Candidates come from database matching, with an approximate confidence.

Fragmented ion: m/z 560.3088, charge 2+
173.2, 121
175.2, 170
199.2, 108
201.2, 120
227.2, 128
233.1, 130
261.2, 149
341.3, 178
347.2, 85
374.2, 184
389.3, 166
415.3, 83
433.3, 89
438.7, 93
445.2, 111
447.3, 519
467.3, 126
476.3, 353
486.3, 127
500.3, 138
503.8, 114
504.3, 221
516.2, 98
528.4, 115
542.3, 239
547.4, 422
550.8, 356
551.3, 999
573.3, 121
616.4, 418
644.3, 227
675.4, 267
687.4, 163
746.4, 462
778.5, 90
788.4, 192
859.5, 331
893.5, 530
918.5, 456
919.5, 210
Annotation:
175.2: y1 +R
389.3: y3 +TL
476.3: y4 +S
547.4: y5 +A
675.4: y6 +Q
746.4: y7 +A
893.5: y8 +M[Oxidation]
447.3: y8 2+
503.8: y9 2+ +L
227.2: b2 +LL
374.2: b3 +M[Oxidation]
445.2: b4 +A
573.3: b5 +Q
644.3: b6 +A
199.2: a2
551.3: prec-H2O 2+
Call: LLM[Oxidation]AQASTLR (prob. 0.99)
Calculated monoisotopic mass: 1118.6118 Da; Mass error: -7.8 ppm; Cleavages seen: 8 of 9; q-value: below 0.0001; From protein: Acetyl-CoA carboxylase (AB1Y20_014521, A0AB34IBJ9); Residues: 1214-1223; Neutral mass: 1118.603 Da

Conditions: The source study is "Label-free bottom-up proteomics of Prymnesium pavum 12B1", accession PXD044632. Organism(s): Prymnesium parvum. Recorded for this sample: strain: 12B1; material: lyophilized cell pellet; extract: tryptic peptides (urea/SDS lysate). Proteolysis was carried out with trypsin. Data were collected with CID fragmentation on Orbitrap Fusion. Low-resolution MS/MS; allow 0.5 m/z on fragment masses.